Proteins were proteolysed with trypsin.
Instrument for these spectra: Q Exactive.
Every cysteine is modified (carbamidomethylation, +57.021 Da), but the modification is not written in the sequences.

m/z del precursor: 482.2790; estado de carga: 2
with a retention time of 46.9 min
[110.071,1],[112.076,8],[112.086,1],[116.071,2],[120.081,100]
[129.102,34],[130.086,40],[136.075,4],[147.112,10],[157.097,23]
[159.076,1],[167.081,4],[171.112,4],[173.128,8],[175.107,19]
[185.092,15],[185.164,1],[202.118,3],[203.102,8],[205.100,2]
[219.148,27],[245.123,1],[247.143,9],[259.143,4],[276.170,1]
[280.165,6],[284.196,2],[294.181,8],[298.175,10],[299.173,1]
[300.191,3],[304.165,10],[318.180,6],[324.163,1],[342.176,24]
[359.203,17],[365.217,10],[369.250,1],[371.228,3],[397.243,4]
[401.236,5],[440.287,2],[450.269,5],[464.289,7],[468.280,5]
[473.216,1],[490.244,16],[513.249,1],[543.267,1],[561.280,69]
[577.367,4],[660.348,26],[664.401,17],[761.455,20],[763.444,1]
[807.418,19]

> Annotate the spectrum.
* 120.08 = immonium F
* 129.10 = y1-H2O
* 130.09 = y1-NH3
* 147.11 = y1
* 171.11 = int VA
* 175.11 = a2
* 185.09 = b2-H2O
* 203.10 = b2
* 276.17 = y2-H2O
* 280.17 = int PSI-H2O
* 284.20 = int IVA
* 294.18 = y2
* 298.18 = int PSI
* 300.19 = int SIV
* 318.18 = int VAF
* 365.22 = y3
* 371.23 = int SIVA
* 397.24 = int PSIV
* 464.29 = y4
* 468.28 = int PSIVA
* 577.37 = y5
* 664.40 = y6
* 761.46 = y7

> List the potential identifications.
TTPSIVAFK
Probability: 0.99
Probably co-isolated: GVFVAMPSR [z=2] - b2 157.10, b3 304.17, y3 359.20, y4 490.24, y5 561.28, y6 660.35, y7 807.42